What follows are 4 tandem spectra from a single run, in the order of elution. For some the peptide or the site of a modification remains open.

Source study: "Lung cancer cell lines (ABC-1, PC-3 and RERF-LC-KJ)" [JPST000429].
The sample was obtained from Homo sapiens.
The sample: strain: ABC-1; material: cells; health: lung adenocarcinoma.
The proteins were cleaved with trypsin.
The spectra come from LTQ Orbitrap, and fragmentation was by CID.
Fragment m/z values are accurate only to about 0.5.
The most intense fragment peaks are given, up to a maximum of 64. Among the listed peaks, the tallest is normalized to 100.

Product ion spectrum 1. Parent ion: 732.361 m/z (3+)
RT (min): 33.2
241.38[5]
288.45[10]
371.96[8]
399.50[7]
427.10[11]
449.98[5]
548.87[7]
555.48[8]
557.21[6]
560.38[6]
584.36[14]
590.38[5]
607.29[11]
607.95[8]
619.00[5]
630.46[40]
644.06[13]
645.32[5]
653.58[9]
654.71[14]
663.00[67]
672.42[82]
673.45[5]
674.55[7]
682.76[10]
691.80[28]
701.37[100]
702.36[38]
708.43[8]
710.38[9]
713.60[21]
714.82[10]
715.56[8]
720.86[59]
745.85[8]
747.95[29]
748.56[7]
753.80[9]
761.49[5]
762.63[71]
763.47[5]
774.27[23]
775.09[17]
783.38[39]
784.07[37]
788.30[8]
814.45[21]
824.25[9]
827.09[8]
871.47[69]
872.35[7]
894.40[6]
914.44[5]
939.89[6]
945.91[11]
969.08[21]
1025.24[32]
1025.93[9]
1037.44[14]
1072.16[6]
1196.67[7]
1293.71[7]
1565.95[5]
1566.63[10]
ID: RQEEEPPTDNQGIAPSGEIK
ID confidence: 99%
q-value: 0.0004
Measured neutral mass: 2194.061 Da
Fragment annotation: 630.46 is y6+, 701.37 is y7+, 814.45 is y8+, 871.47 is y9+, 557.21 is y11++, 762.63 is y15++, 827.09 is y16++, 672.42 is b5+, 1196.67 is b10+, 663.00 is b11++, 691.80 is b12++, 747.95 is b13++, 783.38 is b14++, 1025.24 is b19++, 774.27 is b14-H2O++, 682.76 is b12-NH3++ or b12-H2O++, 673.45 is b5+ iso1, 702.36 is y7+ iso1, 872.35 is y9+ iso1

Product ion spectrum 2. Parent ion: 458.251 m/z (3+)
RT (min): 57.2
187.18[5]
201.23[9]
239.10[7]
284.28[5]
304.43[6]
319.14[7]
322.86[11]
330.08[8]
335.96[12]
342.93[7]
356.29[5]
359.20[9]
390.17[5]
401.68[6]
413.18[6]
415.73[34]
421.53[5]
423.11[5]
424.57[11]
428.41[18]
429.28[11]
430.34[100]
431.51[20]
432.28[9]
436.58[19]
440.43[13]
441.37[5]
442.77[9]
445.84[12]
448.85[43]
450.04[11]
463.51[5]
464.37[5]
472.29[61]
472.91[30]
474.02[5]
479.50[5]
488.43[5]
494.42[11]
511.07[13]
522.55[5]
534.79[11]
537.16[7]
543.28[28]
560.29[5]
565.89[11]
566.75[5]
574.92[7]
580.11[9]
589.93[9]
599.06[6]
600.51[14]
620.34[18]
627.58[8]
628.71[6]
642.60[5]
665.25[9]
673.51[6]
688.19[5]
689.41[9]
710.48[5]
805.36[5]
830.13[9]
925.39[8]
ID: ARAMLSAELGPEK
ID confidence: 85%
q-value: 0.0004
Measured neutral mass: 1371.731 Da
Fragment annotation: 356.29 is y3-NH3+, 415.73 is y8++ or b8++, 430.34 is y4+ or b4+, 472.29 is y9++ or b9++, 543.28 is y5+ or b5+

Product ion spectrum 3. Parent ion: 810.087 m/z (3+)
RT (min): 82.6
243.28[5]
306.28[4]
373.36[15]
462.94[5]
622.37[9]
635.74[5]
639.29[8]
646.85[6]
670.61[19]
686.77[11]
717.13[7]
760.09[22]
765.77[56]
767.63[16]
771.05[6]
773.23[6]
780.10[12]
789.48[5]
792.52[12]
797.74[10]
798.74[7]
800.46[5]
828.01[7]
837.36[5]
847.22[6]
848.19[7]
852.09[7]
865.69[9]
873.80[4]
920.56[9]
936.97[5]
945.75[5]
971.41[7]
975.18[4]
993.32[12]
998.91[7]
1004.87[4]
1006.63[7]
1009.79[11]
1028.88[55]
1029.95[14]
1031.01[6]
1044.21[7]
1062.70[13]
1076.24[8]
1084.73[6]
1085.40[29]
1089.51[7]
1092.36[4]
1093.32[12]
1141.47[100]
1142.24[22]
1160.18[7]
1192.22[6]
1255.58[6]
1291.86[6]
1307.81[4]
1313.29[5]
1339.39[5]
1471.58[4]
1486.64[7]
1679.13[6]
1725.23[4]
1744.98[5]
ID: NEGAPAVQGTDVEAFQQELALLK
ID confidence: 90%
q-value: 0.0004
Measured neutral mass: 2427.239 Da
Fragment annotation: 373.36 is y3+, 1089.51 is y9+, 1093.32 is y21++, 639.29 is b7+, 767.63 is b8+, 670.61 is b14++, 1486.64 is b15+, 993.32 is b19++, 1085.40 is b21++, 1141.47 is b22++, 243.28 is y2-NH3+, 797.74 is y7-NH3+, 622.37 is b7-NH3+, 1076.24 is b21-H2O++, 686.77 is y6+ or y12-NH3++, 1028.88 is b20++ or y19++

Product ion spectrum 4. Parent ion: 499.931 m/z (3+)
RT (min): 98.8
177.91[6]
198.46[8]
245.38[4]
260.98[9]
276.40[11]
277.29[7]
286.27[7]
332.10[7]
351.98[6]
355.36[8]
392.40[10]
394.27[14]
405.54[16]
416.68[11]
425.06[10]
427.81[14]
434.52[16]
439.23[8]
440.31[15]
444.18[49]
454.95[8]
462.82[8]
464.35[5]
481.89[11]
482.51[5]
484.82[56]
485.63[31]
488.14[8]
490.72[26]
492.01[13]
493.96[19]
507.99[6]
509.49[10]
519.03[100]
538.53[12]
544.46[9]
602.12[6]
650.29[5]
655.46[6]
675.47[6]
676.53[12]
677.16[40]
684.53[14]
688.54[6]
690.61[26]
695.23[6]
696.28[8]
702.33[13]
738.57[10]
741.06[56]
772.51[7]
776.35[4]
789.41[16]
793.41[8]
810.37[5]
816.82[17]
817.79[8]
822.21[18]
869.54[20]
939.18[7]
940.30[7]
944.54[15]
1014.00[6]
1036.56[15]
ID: no peptide assigned
Measured neutral mass: 1496.771 Da